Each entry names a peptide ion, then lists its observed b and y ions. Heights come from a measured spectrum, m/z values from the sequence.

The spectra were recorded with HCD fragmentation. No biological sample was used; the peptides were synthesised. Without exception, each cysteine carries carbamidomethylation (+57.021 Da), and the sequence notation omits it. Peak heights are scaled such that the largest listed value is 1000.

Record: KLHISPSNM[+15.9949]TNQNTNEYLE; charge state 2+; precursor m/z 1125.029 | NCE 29
[
148.060 | 39 y1
242.186 | 118 b2
261.145 | 177 y2
379.245 | 177 b3
424.208 | 98 y3
492.329 | 627 b4
579.361 | 647 b5
741.362 | 177 b13++
763.446 | 98 b7
791.886 | 137 b14++
848.907 | 235 b15++
877.489 | 118 b8
913.429 | 1000 b16++
994.960 | 667 b17++
1051.502 | 667 b18++
1239.615 | 157 b11
1367.674 | 78 b12
]

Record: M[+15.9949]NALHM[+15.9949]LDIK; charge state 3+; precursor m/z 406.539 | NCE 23
[
147.113 | 167 y1
260.197 | 1000 y2
262.086 | 89 b2
292.136 | 67 b5++
333.123 | 56 b3
365.654 | 56 b6++
375.224 | 22 y3
386.705 | 189 y6++
443.247 | 178 y7++
478.765 | 189 y8++
479.710 | 355 b8++
488.308 | 22 y4
535.787 | 211 y9++
635.343 | 100 y5
772.402 | 22 y6
]

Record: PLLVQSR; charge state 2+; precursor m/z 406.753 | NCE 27
[
175.119 | 20 y1
211.144 | 310 b2
262.151 | 20 y2
324.228 | 80 b3
390.210 | 110 y3
423.297 | 10 b4
489.278 | 330 y4
602.362 | 1000 y5
715.446 | 440 y6
]

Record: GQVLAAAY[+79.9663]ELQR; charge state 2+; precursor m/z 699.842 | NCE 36
[
175.119 | 230 y1
186.087 | 1000 b2
285.156 | 400 b3
303.178 | 80 y2
398.240 | 20 b4
416.262 | 110 y3
430.189 | 20 y6++
465.708 | 20 y7++
469.277 | 20 b5
545.304 | 40 y4
788.334 | 150 y5
859.371 | 330 y6
930.408 | 630 y7
983.423 | 30 b9
1001.445 | 670 y8
1096.507 | 10 b10
1114.529 | 330 y9
1213.598 | 80 y10
]

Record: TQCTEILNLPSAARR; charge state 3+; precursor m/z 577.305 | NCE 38
[
175.119 | 270 y1
230.114 | 420 b2
329.193 | 190 y6++
331.220 | 20 y2
385.735 | 80 y7++
390.144 | 40 b3
402.257 | 20 y3
442.757 | 140 y8++
473.294 | 10 y4
499.299 | 330 y9++
555.841 | 380 y10++
560.326 | 30 y5
620.362 | 250 y11++
657.379 | 330 y6
670.886 | 470 y12++
750.901 | 1000 y13++
770.463 | 50 y7
814.930 | 30 y14++
884.506 | 100 y8
997.590 | 70 y9
1110.674 | 20 y10
]

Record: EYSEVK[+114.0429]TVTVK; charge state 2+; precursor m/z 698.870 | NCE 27
[
147.113 | 290 y1
246.181 | 160 y2
293.113 | 230 b2
347.229 | 400 y3
380.145 | 70 b3
444.779 | 150 y7++
446.297 | 160 y4
509.188 | 110 b4
547.345 | 500 y5
552.817 | 510 y9++
608.256 | 60 b5
634.348 | 160 y10++
789.483 | 1000 y6
850.394 | 60 b6
888.551 | 620 y7
1017.594 | 300 y8
1050.510 | 50 b8
1104.626 | 840 y9
1250.626 | 40 b10
]

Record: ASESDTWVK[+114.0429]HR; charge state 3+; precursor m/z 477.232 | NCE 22
[
159.076 | 160 b2
175.119 | 10 y1
288.119 | 10 b3
312.178 | 20 y2
327.196 | 10 y4++
420.235 | 10 y5++
470.759 | 60 y6++
528.273 | 70 y7++
554.316 | 40 y3
571.789 | 470 y8++
628.289 | 20 b10++
636.310 | 1000 y9++
653.384 | 20 y4
679.826 | 710 y10++
839.464 | 10 y5
]

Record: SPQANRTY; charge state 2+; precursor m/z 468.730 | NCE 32
[
182.081 | 70 y1
185.092 | 220 b2
283.129 | 30 y2
313.151 | 60 b3
376.688 | 30 y6++
378.193 | 20 b7++
384.188 | 20 b4
425.214 | 620 y7++
439.230 | 50 y3
553.273 | 250 y4
624.310 | 990 y5
654.332 | 20 b6
752.369 | 1000 y6
849.421 | 60 y7
]

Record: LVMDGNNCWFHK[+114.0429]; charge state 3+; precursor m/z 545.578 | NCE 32
[
213.160 | 560 b2
261.156 | 320 y1
398.215 | 570 y2
503.222 | 50 y6++
545.283 | 1000 y3
560.243 | 60 y7++
588.754 | 120 y8++
646.267 | 170 y9++
711.788 | 200 y10++
731.362 | 400 y4
761.322 | 30 y11++
891.393 | 310 y5
1005.436 | 210 y6
1119.479 | 90 y7
1176.500 | 160 y8
1291.527 | 180 y9
]

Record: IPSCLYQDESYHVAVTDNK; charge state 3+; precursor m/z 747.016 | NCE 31
[
147.113 | 290 y1
211.144 | 200 b2
261.156 | 1000 y2
376.183 | 130 y3
442.235 | 160 y8++
458.207 | 310 b4
477.230 | 370 y4
567.283 | 40 y10++
576.299 | 170 y5
631.804 | 60 y11++
647.336 | 550 y6
734.354 | 70 b6
746.404 | 350 y7
753.347 | 120 y13++
796.856 | 50 b13++
832.375 | 170 b14++
834.879 | 370 y14++
883.463 | 280 y8
891.421 | 70 y15++
971.436 | 120 y16++
989.946 | 60 b17++
1014.952 | 280 y17++
1063.478 | 160 y18++
1133.559 | 80 y10
1262.601 | 80 y11
]

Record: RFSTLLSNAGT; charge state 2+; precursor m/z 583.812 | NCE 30
[
120.066 | 283 y1
177.087 | 263 y2
248.124 | 51 y3
303.174 | 40 b5++
304.177 | 30 b2
359.716 | 252 b6++
362.167 | 30 y4
391.209 | 40 b3
403.232 | 121 b7++
449.199 | 61 y5
460.253 | 81 b8++
492.257 | 111 b4
495.772 | 778 b9++
524.283 | 30 b10++
605.341 | 879 b5
675.367 | 10 y7
718.425 | 1000 b6
805.457 | 465 b7
919.500 | 748 b8
990.537 | 556 b9
1047.558 | 162 b10
]